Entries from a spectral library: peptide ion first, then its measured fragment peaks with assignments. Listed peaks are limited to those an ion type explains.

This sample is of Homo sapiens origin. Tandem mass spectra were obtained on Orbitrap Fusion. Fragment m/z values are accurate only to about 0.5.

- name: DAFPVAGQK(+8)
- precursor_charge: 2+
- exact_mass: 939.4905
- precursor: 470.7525
|| ProductMz || Relative intensity || assignment ||
|| 120.09 || 100.0 || F immonium ||
|| 137.14 || 11.7 || y1-H2O ||
|| 155.09 || 6.7 || y1 ||
|| 159.05 || 20.5 || a2 ||
|| 169.09 || 14.5 || b2-H2O ||
|| 187.05 || 13.5 || b2 ||
|| 265.14 || 3.2 || y2-H2O ||
|| 266.13 || 4.3 || y2-NH3 ||
|| 283.15 || 2.0 || y2 ||
|| 304.27 || 15.8 || y6²⁺ ||
|| 340.23 || 11.2 || y3 ||
|| 411.25 || 26.2 || y4 ||
|| 412.22 || 3.7 || y4 13C ||
|| 510.33 || 12.2 || y5 ||
|| 511.30 || 3.7 || y5 13C ||
|| 590.33 || 3.8 || y6-NH3 ||
|| 607.35 || 45.4 || y6 ||
|| 608.34 || 11.3 || y6 13C ||
|| 754.42 || 4.3 || y7 ||
P(correct): 99%